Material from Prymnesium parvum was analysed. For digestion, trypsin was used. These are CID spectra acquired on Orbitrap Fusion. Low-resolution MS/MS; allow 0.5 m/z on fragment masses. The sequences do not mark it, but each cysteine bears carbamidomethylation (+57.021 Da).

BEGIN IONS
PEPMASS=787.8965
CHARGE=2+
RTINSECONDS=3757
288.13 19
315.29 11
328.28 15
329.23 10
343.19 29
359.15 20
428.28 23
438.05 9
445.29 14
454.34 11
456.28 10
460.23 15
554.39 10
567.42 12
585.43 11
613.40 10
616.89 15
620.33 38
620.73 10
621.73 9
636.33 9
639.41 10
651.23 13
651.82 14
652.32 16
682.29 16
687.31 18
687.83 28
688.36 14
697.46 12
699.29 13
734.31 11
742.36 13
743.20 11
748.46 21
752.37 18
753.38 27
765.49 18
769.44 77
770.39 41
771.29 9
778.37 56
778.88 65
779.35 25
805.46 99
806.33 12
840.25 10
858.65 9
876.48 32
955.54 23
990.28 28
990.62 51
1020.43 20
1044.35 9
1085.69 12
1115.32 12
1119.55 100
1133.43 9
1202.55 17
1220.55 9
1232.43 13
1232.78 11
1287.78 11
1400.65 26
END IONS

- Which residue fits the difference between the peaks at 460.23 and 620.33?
  The peaks are 160.10 apart, matching cysteine (C) with carbamidomethylation with residue mass 160.03.

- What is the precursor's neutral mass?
  1573.778 Da, found by subtracting 1.00728 from the m/z and multiplying the difference by 2.

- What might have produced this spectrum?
  LSAAIENAGQCTALR
Posterior probability: 99%

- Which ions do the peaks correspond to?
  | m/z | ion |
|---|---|
| 288.13 | y2 +LR |
| 359.15 | y3 +A |
| 460.23 | y4 +T |
| 620.33 | y5 +C |
| 748.46 | y6 +Q |
| 805.46 | y7 +G |
| 876.48 | y8 +A |
| 990.62 | y9 +N |
| 1119.55 | y10 +E |
| 616.89 | y11++ +I |
| 652.32 | y12++ +A |
| 687.83 | y13++ +A |
| 343.19 | b4 |
| 456.28 | b5 +I |
| 585.43 | b6 +E |
| 699.29 | b7 +N |
| 955.54 | b10 +AGQ |
| 1400.65 | b14 |
| 567.42 | b6-H2O |
| 682.29 | b7-NH3 |
| 752.37 | b8-H2O |
| 753.38 | b8-NH3 |
| 315.29 | a4 |
| 428.28 | a5 |
| 778.88 | prec-H2O++ |
| 806.33 | y7 isotope |